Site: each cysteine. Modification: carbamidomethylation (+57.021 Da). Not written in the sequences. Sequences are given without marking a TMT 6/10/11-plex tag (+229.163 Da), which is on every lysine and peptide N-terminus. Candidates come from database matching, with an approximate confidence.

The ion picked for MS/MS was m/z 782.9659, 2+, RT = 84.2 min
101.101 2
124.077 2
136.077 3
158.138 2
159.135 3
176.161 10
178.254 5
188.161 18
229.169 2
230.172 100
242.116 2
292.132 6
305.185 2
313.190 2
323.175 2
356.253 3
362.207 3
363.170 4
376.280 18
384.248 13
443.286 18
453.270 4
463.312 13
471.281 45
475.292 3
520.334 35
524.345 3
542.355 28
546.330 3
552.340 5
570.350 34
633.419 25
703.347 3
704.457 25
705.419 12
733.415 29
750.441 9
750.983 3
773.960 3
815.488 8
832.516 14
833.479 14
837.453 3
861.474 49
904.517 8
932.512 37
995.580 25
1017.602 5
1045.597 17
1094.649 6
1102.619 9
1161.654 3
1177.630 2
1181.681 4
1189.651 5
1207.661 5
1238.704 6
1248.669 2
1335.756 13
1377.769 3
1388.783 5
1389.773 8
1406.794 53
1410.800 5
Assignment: PGSVYQALGSK
ID confidence: 0.99
Modifications: only the fixed ones
Monoisotopic mass: 1563.9026 Da
Precursor mass error: +9.3 ppm
Matched intensity: 78%
Bonds covered: 10 of 10
Source protein: Uroporphyrinogen decarboxylase (URO-D) domain-containing protein (Dhaf_0721, B8FVZ9)
Taxon: Desulfitobacterium hafniense
Neutral mass: 1563.917 Da
Ion assignments:
101.101 2 ?
124.077 2 ?
136.077 3 imm. Y
158.138 2 ?
159.135 3 ?
176.161 10 ?
178.254 5 ?
188.161 18 ?
229.169 2 ?
230.172 100 whole tag
242.116 2 ?
292.132 6 internal-YQ
305.185 2 ?
313.190 2 internal-QAL
323.175 2 ?
356.253 3 a2
362.207 3 ?
363.170 4 internal-YQA
376.280 18 y1
384.248 13 b2
443.286 18 a3
453.270 4 b3-H2O
463.312 13 y2
471.281 45 b3
475.292 3 ?
520.334 35 y3
524.345 3 ?
542.355 28 a4
546.330 3 ?
552.340 5 b4-H2O
570.350 34 b4
633.419 25 y4
703.347 3 ?
704.457 25 y5
705.419 12 a5
733.415 29 b5
750.441 9 ?
750.983 3 ?
773.960 3 precursor-H2O++
815.488 8 y6-NH3
832.516 14 y6
833.479 14 a6
837.453 3 ?
861.474 49 b6
904.517 8 a7
932.512 37 b7
995.580 25 y7
1017.602 5 a8
1045.597 17 b8
1094.649 6 y8
1102.619 9 b9
1161.654 3 a10
1177.630 2 ?
1181.681 4 y9
1189.651 5 b10
1207.661 5 ?
1238.704 6 y10
1248.669 2 ?
1335.756 13 ?
1377.769 3 ?
1388.783 5 ?
1389.773 8 ?
1406.794 53 ?
1410.800 5 ?

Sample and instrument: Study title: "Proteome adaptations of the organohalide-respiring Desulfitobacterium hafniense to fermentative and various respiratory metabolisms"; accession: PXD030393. Species: Desulfitobacterium hafniense DCB-2. Recorded for this sample: strain: DCB-2; material: cells; extract: OFF-Gel peptide fraction; fraction: 12. Enzyme used for proteolysis: trypsin. Note that the data were acquired on Orbitrap Fusion Lumos with HCD fragmentation.